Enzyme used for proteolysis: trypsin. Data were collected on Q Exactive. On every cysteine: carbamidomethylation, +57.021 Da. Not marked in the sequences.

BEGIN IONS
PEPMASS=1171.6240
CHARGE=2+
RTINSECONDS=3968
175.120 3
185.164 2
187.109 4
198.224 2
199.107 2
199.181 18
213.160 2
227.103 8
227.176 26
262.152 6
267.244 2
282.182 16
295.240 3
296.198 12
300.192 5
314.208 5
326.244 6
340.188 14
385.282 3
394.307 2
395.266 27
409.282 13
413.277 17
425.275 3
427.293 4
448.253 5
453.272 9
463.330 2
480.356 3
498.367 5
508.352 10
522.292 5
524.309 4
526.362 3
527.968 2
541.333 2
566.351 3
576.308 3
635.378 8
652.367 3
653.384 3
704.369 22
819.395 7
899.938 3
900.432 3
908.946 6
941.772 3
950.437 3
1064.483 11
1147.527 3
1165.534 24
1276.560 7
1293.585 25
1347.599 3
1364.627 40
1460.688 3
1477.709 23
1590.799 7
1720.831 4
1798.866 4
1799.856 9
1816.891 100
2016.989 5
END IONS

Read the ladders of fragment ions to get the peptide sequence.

The precursor appears at m/z 1171.6240 with charge 2+; its neutral mass is 2341.233 Da.

The y series goes from the C-terminus, and its starting value is water plus a proton (19.018):
y1 175.120: +156.102 = R
y2 262.152: +87.032 = S
y4 448.253: +186.101 = perhaps S + V (order unknown)
y5 576.308: +128.055 = Q
y6 704.369: +128.061 = Q
y7 819.395: +115.026 = D
y8 950.437: +131.042 = M
y9 1064.483: +114.046 = N
y10 1165.534: +101.051 = T
y11 1293.585: +128.051 = Q
y12 1364.627: +71.042 = A
y13 1477.709: +113.082 = L/I
y14 1590.799: +113.090 = L/I
y16 1816.891: +226.092 = perhaps E + P (order unknown)
y18 2016.989: +200.098 = perhaps A + E, or L/I + S, or T + V (order unknown)
End of the y ladder to MH+: 325.25 = an unread stretch

Series: b; read from: N-terminus; start: a proton (1.007):
b2 227.176: +226.169 = tentatively L/I + L/I
b3 326.244: +99.068 = V
b4 413.277: +87.033 = S
b5 526.362: +113.085 = L/I

From these steps alone: [gap 226.169]VSL[gap 226.092]LLAQTNMDQQ[gap 186.101]SR. Leu and Ile weigh the same, so both are written L.

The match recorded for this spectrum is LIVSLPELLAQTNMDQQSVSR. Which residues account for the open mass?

- LI: calculated 226.168, observed 226.169
- PE: calculated 226.095, observed 226.092
- SV: calculated 186.100, observed 186.101
Calculated mass 2341.231 Da; observed 2341.233 Da.

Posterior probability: 99%
Assigned peaks: 175.120 y1 | 262.152 y2 | 448.253 y4 | 576.308 y5 | 704.369 y6 | 819.395 y7 | 950.437 y8 | 1064.483 y9 | 1165.534 y10 | 1293.585 y11 | 1364.627 y12 | 1477.709 y13 | 1590.799 y14 | 1816.891 y16 | 908.946 y16^2+ | 2016.989 y18 | 227.176 b2 | 326.244 b3 | 413.277 b4 | 526.362 b5 | 1147.527 y10-H2O | 1276.560 y11-NH3 | 1347.599 y12-NH3 | 1460.688 y13-NH3 | 1798.866 y16-H2O | 1799.856 y16-NH3 | 899.938 y16-H2O^2+ | 900.432 y16-NH3^2+ | 395.266 b4-H2O | 508.352 b5-H2O | 199.181 a2 | 385.282 a4 | 498.367 a5 | 185.164 internal IV-CO | 187.109 internal VS | 199.107 internal PE-CO | 213.160 internal IV | 227.103 internal PE | 282.182 internal IVS-H2O | 300.192 internal IVS | 340.188 internal LPE | 453.272 internal LPEL | 524.309 internal PELLA | 652.367 internal PELLAQ